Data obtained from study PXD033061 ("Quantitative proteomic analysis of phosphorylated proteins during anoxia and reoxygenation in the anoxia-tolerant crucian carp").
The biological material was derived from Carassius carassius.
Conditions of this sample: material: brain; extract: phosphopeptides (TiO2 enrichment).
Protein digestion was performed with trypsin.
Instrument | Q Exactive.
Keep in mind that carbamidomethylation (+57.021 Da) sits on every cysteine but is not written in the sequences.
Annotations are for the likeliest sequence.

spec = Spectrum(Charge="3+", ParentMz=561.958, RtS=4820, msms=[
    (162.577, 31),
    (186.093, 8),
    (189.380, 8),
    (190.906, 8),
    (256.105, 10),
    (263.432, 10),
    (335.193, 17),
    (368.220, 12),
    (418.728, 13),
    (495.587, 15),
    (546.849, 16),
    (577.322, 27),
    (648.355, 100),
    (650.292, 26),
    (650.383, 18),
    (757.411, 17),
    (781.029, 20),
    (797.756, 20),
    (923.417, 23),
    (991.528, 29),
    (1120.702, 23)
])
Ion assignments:
ion	m/z
y3	335.193
y5	577.322
y6	648.355
b8	923.417
y9	991.528
Rank 1: NQEHLATELAELTSK (fairly high)
Modifications: none
Molecular formula: C71H118N20O27
Theoretical neutral mass: 1682.8475 Da
Explained intensity: 44%
Bond coverage: 5 of 14
Neutral mass: 1682.852 Da